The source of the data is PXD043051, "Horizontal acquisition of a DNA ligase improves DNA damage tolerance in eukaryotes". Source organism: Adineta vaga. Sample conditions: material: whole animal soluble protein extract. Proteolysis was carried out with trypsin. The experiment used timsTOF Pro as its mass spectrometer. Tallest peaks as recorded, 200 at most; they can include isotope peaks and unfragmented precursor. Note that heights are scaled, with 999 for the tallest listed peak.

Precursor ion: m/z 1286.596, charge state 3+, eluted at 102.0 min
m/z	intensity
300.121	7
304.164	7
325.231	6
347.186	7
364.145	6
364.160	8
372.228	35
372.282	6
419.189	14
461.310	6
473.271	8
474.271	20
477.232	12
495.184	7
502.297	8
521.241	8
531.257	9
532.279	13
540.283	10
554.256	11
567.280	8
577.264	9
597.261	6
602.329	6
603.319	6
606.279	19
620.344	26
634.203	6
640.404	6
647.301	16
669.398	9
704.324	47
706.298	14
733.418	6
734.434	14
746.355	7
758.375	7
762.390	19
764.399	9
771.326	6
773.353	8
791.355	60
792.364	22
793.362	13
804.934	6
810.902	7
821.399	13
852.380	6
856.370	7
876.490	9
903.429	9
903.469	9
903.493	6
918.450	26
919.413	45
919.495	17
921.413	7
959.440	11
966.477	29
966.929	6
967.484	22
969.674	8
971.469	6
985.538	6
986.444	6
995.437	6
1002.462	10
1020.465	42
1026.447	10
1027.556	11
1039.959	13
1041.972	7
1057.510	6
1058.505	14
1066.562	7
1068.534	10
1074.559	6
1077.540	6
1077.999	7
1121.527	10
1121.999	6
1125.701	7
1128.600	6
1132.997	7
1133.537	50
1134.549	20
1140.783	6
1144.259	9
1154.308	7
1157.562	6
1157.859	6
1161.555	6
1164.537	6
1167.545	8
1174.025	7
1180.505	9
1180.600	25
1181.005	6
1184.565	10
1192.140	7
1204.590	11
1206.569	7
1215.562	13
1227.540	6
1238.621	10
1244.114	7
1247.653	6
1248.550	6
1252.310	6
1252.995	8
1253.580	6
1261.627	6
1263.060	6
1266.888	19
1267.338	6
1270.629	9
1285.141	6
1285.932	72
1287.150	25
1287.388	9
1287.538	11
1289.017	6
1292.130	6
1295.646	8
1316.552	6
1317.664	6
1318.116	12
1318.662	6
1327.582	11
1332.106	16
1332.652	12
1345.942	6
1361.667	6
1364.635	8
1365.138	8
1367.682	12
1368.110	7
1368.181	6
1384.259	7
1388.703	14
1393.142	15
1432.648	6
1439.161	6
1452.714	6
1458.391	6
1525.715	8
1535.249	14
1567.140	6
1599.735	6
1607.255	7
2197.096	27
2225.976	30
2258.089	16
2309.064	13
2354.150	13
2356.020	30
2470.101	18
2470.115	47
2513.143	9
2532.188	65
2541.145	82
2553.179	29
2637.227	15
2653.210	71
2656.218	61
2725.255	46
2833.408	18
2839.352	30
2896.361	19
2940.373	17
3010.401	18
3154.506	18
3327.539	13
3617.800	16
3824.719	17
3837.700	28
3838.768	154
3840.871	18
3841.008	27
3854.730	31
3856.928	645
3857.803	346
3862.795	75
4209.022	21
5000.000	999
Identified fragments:
ion	m/z
y2	304.164
b3-18	364.160
y3	419.189
y4	532.279
b5	554.256
y10(2+)	567.280
y5	647.301
y6	704.324
y7-18	773.353
y7	791.355
y7 M+1	792.364
y7 M+2	793.362
y8	919.413
b17-17(2+)	966.929
y9-18	1002.462
y9	1020.465
b18(2+)	1039.959
y10	1133.537
y10 M+1	1134.549
y21-17(2+)	1184.565
y11	1204.590
y12	1317.664
y12 M+1	1318.662
y13	1388.703
b27-17(2+)	1525.715
b19	2225.976
b21	2470.101
a22	2513.143
b22	2541.145
b23-17	2637.227
b24	2725.255
b28	3154.506
prec	3857.803
Putative peptide: YAFATFDRDNNGTIDFTEFMLAIALTQSGDLDER 90%
Chemical formula: C170H253N43O58S
Intensity explained: 22%
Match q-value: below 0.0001
Measured neutral mass: 3856.766 Da
Order taken from the database: Y1-T5, F6-E18, M20-L21, E33-R34